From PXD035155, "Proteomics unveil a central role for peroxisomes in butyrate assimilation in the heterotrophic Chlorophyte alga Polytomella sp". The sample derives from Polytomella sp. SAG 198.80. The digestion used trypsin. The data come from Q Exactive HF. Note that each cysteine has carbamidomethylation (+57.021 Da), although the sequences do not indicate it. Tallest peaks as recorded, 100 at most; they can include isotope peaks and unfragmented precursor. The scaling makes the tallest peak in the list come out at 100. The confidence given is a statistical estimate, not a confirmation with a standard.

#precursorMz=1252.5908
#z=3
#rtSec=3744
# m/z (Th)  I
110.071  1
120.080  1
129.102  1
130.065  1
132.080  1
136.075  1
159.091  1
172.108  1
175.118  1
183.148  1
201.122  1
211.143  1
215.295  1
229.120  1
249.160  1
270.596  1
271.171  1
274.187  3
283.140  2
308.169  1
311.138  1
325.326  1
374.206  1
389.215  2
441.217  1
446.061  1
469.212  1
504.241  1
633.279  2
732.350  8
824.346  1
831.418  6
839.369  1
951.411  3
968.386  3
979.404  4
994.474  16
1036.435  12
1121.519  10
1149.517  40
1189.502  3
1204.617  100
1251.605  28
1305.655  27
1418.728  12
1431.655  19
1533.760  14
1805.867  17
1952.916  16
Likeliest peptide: YFETETAHGLPGQWWFGGGTDLTPIYVVEDDVR [fairly confident]
Modifications: none
Formula: C174H243N41O53
Error: -2.0 ppm
Intensity explained: 89%
Bonds covered: 19 of 32
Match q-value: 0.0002
Source protein: coproporphyrinogen oxidase (A6XGX0)
Residues: 144-176
Measured neutral mass: 3754.751 Da
Residues the ladder does not order: Y1-F2, E3-H8, P11-Q13, G17-T20, P24-I25
Fragment annotation: 175.118 y1 | 274.187 y2 | 389.215 y3 | 504.241 y4 | 633.279 y5 | 732.350 y6 | 831.418 y7 | 994.474 y8 | 1204.617 y10 | 1305.655 y11 | 1418.728 y12 | 1533.760 y13 | 1805.867 y17 | 1952.916 y18 | 311.138 b2 | 979.404 b8 | 1036.435 b9 | 1149.517 b10 | 1431.655 b13 | 824.346 b7-H2O | 283.140 a2 | 951.411 a8 | 1121.519 a10 | 183.148 internal LP-CO | 201.122 internal DL-CO | 211.143 internal LP | 229.120 internal DL | 308.169 internal HGL | 374.206 internal PIY | 110.071 Imm-H | 120.080 Imm-F | 136.075 Imm-Y | 159.091 Imm-W